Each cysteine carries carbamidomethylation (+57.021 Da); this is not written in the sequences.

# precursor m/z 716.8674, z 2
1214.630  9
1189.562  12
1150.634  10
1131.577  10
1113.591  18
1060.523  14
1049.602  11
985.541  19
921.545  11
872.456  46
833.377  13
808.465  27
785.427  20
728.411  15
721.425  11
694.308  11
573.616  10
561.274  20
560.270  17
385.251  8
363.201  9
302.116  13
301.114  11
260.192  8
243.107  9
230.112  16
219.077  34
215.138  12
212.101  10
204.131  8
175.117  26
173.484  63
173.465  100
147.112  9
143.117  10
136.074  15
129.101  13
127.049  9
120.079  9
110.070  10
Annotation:
175.117 → y1
385.251 → y3
728.411 → y6
785.427 → y7
872.456 → y8
985.541 → y9
1113.591 → y10
1214.630 → y11
219.077 → b2
561.274 → b5
721.425 → y7-CH4SO
808.465 → y8-CH4SO
921.545 → y9-CH4SO
1049.602 → y10-CH4SO
302.116 → b3-H2O
Proposed peptide: M(ox)ATQLSGPVM(ox)PIR
Conf.: 99%
Other contenders: none in contention
PTMs: oxidation on M1 and oxidation on M10
Formula: C60H105N17O19S2
Monoisotopic mass: 1431.7214 Da
Matched intensity: 41%
Bonds covered: 8 of 12
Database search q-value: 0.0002
Protein: 60S ribosomal protein L13 (H4Q32_000964, A0ABQ8MH64)
Protein positions: 146-158
Residues whose order the peaks leave open: M1-A2, P8-M10, P11-I12

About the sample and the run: Taxon: Labeo rohita. Proteins were proteolysed with trypsin. MS instrument: Orbitrap Fusion | fragmentation: HCD.